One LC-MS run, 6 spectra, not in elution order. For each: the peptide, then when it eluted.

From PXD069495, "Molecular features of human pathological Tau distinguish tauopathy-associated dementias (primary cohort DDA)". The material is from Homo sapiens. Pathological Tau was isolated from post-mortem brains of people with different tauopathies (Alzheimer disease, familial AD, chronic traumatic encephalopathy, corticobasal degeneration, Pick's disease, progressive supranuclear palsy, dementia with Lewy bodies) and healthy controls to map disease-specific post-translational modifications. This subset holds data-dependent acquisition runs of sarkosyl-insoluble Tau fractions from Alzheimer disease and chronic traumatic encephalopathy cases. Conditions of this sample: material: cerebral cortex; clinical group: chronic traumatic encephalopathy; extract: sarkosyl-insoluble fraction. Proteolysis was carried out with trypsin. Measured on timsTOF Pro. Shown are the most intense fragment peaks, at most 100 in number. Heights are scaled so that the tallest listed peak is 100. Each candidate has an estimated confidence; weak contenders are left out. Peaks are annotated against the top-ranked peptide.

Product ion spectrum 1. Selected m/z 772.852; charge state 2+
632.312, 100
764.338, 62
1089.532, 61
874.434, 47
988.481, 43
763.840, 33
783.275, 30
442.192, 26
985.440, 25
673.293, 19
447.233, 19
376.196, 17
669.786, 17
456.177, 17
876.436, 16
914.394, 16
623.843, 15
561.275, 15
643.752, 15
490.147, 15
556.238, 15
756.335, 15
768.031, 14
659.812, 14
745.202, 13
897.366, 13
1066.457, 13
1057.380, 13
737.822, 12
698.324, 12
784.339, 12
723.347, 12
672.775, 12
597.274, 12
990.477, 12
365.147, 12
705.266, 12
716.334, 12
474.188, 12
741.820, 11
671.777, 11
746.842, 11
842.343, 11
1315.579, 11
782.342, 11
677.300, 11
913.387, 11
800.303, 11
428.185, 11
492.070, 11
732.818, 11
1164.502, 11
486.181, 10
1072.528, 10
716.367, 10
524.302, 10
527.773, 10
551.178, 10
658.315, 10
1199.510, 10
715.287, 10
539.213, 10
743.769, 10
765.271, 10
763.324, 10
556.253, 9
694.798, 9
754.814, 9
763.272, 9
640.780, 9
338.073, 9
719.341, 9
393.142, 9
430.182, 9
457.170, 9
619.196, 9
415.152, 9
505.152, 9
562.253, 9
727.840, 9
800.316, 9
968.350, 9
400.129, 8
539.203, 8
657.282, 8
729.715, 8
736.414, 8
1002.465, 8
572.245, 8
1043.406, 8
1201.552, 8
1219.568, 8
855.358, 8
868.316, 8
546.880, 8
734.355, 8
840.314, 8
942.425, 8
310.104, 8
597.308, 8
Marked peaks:
| m/z | ion |
|---|---|
| 310.104 | b3-NH3 |
| 376.196 | y3 |
| 442.192 | internal PNET |
| 447.233 | y4 |
| 456.177 | b4 |
| 539.213 | b5-H2O |
| 556.238 | internal PNETN |
| 561.275 | y5 |
| 632.312 | y6 |
| 763.840 | precursor-H2O++ |
| 764.338 | precursor-NH3++ |
| 783.275 | b7-NH3 |
| 800.303 | b7 |
| 874.434 | y8 |
| 913.387 | b8 |
| 988.481 | y9 |
| 1089.532 | y10 |
| 1201.552 | y11-NH3 |
| 1315.579 | y12-NH3 |
Assignment: DPNETNEIANANSR (0.99)
RT: 23.7 min

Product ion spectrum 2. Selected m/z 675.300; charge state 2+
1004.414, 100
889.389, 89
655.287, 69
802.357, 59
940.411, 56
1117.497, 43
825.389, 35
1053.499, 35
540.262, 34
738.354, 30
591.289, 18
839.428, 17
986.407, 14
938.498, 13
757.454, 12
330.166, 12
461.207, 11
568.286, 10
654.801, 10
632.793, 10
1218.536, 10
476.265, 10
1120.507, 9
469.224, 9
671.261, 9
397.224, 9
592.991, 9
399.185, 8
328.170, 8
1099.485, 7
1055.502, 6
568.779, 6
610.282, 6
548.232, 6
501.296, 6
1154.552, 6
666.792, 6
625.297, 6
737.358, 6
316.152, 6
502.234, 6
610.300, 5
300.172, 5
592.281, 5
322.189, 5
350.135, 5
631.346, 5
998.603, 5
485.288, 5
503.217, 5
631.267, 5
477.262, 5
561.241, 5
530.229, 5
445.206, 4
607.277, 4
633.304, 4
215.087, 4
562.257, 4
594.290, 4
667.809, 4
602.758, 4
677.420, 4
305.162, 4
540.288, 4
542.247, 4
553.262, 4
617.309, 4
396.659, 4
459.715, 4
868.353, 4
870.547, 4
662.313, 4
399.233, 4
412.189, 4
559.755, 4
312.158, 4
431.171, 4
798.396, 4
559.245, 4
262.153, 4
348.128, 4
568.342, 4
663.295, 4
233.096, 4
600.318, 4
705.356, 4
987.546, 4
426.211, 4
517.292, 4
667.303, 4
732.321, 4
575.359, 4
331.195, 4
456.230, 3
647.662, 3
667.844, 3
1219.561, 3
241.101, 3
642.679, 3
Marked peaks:
| m/z | ion |
|---|---|
| 215.087 | b2-H2O |
| 233.096 | b2 |
| 305.162 | y2-NH3 |
| 312.158 | internal TLD-H2O |
| 316.152 | internal LDS |
| 322.189 | y2 |
| 328.170 | b3-H2O |
| 330.166 | internal TLD |
| 350.135 | internal DSF |
| 461.207 | b4 |
| 469.224 | y3 |
| 476.265 | y4-CH4SO |
| 530.229 | b5-H2O |
| 540.262 | y4 |
| 548.232 | b5 |
| 559.245 | y9++ |
| 591.289 | y5-CH4SO |
| 655.287 | y5 |
| 666.792 | precursor-NH3++ |
| 738.354 | y6-CH4SO |
| 802.357 | y6 |
| 825.389 | y7-CH4SO |
| 889.389 | y7 |
| 940.411 | y8-CH4SO |
| 986.407 | y8-H2O |
| 1004.414 | y8 |
| 1053.499 | y9-CH4SO |
| 1099.485 | y9-H2O |
| 1117.497 | y9 |
| 1154.552 | y10-CH4SO |
| 1218.536 | y10 |
Assignment: MTLDSFDAM[+15.9949]FR (0.99)
RT: 68.2 min

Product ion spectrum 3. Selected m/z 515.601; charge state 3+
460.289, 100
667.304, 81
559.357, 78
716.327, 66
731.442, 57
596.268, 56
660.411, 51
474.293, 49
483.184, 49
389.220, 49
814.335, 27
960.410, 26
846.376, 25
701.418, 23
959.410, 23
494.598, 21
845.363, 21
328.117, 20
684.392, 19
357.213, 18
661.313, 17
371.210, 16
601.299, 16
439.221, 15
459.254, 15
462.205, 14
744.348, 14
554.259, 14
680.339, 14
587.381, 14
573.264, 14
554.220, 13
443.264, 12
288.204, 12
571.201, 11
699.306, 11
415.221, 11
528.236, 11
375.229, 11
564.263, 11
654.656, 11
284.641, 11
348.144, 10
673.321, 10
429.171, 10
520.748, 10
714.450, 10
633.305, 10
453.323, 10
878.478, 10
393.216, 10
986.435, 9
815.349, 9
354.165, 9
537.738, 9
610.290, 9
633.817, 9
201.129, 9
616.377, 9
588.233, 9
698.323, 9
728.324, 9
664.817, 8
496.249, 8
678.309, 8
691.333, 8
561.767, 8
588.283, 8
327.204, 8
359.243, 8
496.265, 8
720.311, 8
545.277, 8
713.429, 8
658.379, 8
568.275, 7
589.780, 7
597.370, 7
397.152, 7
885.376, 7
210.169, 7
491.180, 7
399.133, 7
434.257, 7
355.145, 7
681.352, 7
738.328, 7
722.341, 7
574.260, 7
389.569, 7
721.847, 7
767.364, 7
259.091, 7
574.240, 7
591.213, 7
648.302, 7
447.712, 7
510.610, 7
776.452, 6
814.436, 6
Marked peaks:
| m/z | ion |
|---|---|
| 288.204 | y2 |
| 359.243 | y3 |
| 443.264 | y4-NH3 |
| 460.289 | y4 |
| 483.184 | b4 |
| 559.357 | y5 |
| 568.275 | a5 |
| 596.268 | b5 |
| 660.411 | y6 |
| 667.304 | b6 |
| 713.429 | y7-H2O |
| 731.442 | y7 |
| 814.335 | b7 |
| 878.478 | y8 |
| 885.376 | b8 |
| 986.435 | b9 |
Assignment: SHEEIAM[+15.9949]ATVTALR (0.99)
RT: 38.4 min

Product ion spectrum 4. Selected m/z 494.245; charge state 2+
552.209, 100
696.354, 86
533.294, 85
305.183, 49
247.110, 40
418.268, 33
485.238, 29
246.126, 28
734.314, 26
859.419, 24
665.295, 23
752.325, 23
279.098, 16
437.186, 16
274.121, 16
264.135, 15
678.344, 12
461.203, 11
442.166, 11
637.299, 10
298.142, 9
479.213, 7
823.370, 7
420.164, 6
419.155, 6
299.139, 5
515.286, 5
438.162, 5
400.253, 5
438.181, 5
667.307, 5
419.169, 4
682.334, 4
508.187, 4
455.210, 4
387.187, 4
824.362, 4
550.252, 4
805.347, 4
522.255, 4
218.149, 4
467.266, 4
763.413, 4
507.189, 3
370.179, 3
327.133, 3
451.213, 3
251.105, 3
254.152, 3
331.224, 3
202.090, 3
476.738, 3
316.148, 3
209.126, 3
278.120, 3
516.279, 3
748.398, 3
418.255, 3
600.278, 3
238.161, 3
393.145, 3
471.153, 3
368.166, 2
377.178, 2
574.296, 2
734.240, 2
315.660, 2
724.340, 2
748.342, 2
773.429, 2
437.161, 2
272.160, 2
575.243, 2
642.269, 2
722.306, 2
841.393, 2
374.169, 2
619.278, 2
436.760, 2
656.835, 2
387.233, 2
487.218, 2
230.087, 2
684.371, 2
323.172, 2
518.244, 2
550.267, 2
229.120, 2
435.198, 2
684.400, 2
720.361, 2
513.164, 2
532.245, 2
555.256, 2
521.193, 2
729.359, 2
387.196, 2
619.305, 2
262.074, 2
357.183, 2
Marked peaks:
| m/z | ion |
|---|---|
| 218.149 | y2 |
| 229.120 | internal DI |
| 251.105 | internal YD-CO |
| 254.152 | internal ISA-H2O |
| 264.135 | a2 |
| 272.160 | internal ISA |
| 274.121 | b2-H2O |
| 279.098 | internal YD |
| 298.142 | internal DIS-H2O |
| 299.139 | internal YY-CO |
| 305.183 | y3 |
| 316.148 | internal DIS |
| 327.133 | internal YY |
| 387.187 | internal DISA |
| 400.253 | y4-H2O |
| 418.268 | y4 |
| 437.186 | b3-H2O |
| 438.162 | b3-NH3 |
| 479.213 | internal YDIS |
| 485.238 | precursor-H2O++ |
| 515.286 | y5-H2O |
| 533.294 | y5 |
| 552.209 | b4-H2O |
| 665.295 | b5-H2O |
| 678.344 | y6-H2O |
| 696.354 | y6 |
| 752.325 | b6-H2O |
| 823.370 | b7-H2O |
| 824.362 | b7-NH3 |
| 841.393 | y7-H2O |
| 859.419 | y7 |
Assignment: QYYDISAK (0.99)
RT: 27.2 min

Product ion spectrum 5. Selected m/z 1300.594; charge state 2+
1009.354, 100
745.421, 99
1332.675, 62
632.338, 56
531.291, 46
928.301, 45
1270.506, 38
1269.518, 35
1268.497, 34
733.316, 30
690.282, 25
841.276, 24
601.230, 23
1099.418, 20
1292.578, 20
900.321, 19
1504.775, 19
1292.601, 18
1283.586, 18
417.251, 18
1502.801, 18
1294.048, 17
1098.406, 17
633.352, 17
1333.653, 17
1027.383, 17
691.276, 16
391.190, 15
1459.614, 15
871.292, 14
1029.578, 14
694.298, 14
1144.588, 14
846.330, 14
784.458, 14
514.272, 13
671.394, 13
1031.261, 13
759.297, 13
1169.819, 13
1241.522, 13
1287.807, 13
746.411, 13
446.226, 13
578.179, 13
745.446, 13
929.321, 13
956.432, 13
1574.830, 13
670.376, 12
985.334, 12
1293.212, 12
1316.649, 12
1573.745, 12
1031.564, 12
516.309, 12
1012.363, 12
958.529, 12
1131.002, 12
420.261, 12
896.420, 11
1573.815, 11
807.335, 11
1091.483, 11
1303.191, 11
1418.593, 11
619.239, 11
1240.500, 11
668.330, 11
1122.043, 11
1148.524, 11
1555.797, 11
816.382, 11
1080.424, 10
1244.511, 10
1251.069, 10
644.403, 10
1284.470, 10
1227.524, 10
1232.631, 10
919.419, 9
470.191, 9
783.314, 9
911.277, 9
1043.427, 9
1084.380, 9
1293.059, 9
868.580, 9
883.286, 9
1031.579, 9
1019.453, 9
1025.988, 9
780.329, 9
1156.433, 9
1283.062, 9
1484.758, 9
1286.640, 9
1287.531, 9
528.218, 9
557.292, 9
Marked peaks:
| m/z | ion |
|---|---|
| 417.251 | y3 |
| 514.272 | y4-NH3 |
| 531.291 | y4 |
| 601.230 | b5-H2O |
| 619.239 | b5 |
| 632.338 | y5 |
| 690.282 | b6 |
| 745.421 | y6 |
| 841.276 | b7 |
| 911.277 | b8-NH3 |
| 928.301 | b8 |
| 958.529 | y8 |
| 1009.354 | b9-H2O |
| 1027.383 | b9 |
| 1029.578 | y9 |
| 1098.406 | b10 |
| 1099.418 | b10 isotope |
| 1144.588 | y10 |
| 1268.497 | b12 |
| 1332.675 | y12 |
| 1484.758 | y14-H2O |
| 1502.801 | y14 |
| 1555.797 | y15-H2O |
| 1573.815 | y15 |
| 1574.830 | y15 isotope |
Assignment: LNEDM[+15.9949]AC[+47.9847]SVAGITSDANVLTNELR (0.90)
RT: 92.0 min

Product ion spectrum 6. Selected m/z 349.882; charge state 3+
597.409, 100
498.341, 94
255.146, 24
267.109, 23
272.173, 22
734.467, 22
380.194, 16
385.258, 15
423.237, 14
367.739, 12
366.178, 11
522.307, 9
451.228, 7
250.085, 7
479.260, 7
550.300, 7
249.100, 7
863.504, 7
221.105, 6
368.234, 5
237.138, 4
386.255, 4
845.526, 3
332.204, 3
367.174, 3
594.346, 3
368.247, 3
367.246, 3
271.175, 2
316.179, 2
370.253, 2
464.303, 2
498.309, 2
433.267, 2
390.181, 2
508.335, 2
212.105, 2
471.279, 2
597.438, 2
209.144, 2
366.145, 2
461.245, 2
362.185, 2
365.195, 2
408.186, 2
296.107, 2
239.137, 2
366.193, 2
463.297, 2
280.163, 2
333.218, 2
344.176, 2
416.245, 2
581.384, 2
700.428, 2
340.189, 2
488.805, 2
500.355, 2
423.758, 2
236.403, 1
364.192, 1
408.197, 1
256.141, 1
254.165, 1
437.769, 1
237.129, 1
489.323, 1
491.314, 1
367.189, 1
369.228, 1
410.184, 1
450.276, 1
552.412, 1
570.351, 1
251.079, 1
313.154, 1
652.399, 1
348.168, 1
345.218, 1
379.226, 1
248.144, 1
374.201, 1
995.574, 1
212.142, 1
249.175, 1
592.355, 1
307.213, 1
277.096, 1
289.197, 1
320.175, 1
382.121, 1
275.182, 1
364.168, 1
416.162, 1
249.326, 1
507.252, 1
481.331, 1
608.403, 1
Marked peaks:
| m/z | ion |
|---|---|
| 237.138 | internal HV |
| 249.100 | internal EH-H2O |
| 255.146 | y2-NH3 |
| 267.109 | internal EH |
| 272.173 | y2 |
| 348.168 | internal EHV-H2O |
| 362.185 | internal IEH-H2O |
| 366.178 | internal EHV |
| 367.246 | y3-H2O |
| 367.739 | y6++ |
| 368.234 | y3-NH3 |
| 380.194 | internal IEH |
| 385.258 | y3 |
| 423.237 | a4 |
| 451.228 | b4 |
| 479.260 | internal IEHV |
| 488.805 | y8++ |
| 498.341 | y4 |
| 522.307 | a5 |
| 550.300 | b5 |
| 597.409 | y5 |
| 734.467 | y6 |
| 863.504 | y7 |
Assignment: AIEHVIIPR (0.99)
RT: 33.1 min